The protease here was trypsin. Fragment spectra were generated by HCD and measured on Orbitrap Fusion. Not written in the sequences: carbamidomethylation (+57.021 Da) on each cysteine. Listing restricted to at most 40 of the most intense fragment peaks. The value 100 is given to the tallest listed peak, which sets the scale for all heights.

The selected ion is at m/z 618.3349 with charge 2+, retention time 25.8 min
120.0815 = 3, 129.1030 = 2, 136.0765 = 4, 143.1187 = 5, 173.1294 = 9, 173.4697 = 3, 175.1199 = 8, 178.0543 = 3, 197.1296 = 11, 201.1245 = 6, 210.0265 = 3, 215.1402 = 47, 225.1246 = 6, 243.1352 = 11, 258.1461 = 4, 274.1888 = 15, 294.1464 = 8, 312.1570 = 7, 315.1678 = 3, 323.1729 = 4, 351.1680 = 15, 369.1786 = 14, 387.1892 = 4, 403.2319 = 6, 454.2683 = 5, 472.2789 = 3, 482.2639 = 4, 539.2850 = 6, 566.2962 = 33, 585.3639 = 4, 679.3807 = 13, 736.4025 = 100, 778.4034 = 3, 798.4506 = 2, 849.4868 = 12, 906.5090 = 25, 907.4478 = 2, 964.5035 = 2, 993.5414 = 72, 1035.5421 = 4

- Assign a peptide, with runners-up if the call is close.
  1) ELSGLGIYEVR [99%]

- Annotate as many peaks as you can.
  y6 736.4025; y9 993.5414; a2 215.1402; y4 566.2962; y8 906.5090; y2 274.1888; b4-H2O 369.1786; y5 679.3807; y7 849.4868; b2 243.1352; LS-CO internal 173.1294; y1 175.1199; b3-H2O 312.1570; b6-H2O 539.2850; b2-H2O 225.1246; y3 403.2319; LS internal 201.1245; b4 387.1892; Imm-Y 136.0765; LSG internal 258.1461; b5-H2O 482.2639; SGLG internal 315.1678